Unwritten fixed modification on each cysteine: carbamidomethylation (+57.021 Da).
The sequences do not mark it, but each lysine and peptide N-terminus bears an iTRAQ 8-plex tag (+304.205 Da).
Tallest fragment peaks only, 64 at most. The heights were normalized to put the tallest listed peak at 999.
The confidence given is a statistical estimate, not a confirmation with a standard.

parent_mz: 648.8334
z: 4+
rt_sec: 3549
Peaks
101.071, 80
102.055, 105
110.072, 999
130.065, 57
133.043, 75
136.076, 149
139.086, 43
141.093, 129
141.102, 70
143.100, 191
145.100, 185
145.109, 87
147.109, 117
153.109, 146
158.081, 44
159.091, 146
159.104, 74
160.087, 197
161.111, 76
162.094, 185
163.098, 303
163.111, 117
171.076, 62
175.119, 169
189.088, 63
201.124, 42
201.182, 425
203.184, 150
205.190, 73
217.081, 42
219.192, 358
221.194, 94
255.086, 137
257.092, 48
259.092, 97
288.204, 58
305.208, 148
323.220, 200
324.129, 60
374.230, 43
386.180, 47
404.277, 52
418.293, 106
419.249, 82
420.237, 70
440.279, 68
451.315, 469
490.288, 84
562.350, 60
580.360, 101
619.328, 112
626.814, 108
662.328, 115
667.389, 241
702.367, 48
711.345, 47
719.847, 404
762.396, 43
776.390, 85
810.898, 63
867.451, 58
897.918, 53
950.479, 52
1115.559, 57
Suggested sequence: NAETFTFHADICTLSEK
Match probability: 0.99
Alternative assignments: none close
PTMs: only the fixed ones
Error: -4.1 ppm
Share of listed intensity explained: 43%
Cleavages seen: 12 of 16
Protein's organism: Homo sapiens
Measured neutral mass: 2591.304 Da
Termini: one end was not made by the enzyme
Stretches of unproven order: T4-F5, T6-F7, C12-L14
Fragment assignments: 102.055 is imm E | 110.072 is imm H | 133.043 is imm C(cam) | 305.208 is whole tag | 324.129 is internal-HAD | 386.180 is internal-TFH | 419.249 is b1 | 451.315 is y1 | 490.288 is b2 | 562.350 is y2-18 | 580.360 is y2 | 619.328 is b3 | 626.814 is b8^2+ | 662.328 is b9^2+ | 667.389 is y3 | 702.367 is b4-18 | 711.345 is b10-17^2+ | 719.847 is b10^2+ | 776.390 is b11^2+ | 867.451 is b5 | 897.918 is b13-18^2+ | 950.479 is b6-18 | 1115.559 is b7

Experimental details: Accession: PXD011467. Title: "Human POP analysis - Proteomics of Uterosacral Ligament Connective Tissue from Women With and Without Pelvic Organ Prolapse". organism=Homo sapiens. Sample details: material: uterosacral ligament connective tissue. Proteolytic enzyme: trypsin. The spectra were recorded on Q Exactive.